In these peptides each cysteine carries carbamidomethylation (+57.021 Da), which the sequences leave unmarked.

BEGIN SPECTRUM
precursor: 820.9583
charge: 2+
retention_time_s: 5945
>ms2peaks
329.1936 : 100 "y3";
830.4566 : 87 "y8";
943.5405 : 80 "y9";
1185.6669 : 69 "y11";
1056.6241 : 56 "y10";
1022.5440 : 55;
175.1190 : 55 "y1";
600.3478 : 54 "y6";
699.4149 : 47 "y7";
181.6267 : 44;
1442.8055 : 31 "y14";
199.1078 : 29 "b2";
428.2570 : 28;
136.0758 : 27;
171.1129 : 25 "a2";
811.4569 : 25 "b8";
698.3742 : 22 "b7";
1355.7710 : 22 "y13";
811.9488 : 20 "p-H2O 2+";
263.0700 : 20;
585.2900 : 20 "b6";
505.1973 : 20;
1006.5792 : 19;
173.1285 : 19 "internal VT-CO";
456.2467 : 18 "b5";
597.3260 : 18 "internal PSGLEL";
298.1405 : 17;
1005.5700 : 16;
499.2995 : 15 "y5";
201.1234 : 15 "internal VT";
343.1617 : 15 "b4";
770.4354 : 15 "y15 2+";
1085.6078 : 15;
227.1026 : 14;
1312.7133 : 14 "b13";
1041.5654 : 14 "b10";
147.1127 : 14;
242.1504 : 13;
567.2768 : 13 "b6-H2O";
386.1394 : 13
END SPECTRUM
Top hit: TPSGLELLMVTAVPGR
Match probability: 0.99
Alternative assignments: none found
Mods: none
Molecular formula: C72H125N19O22S
Monoisotopic mass: 1639.8967 Da
Matched intensity: 74%
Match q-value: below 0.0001
Protein's organism: Cricetulus griseus
Precursor neutral mass: 1639.902 Da

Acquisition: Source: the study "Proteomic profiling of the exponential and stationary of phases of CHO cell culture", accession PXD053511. Sample source (organism): Cricetulus griseus. Conditions of this sample: strain: CHO-K1GS (non-antibody producing); material: cell pellet; medium: CD FortiCHO with 4 mM L-glutamine; treatment: cycloheximide before harvest; dose: 100 µg/ml for 5 min; time: 96 h (exponential phase). Digestion was done with trypsin. The mass spectrometer used was Orbitrap Eclipse, with HCD as the fragmentation method.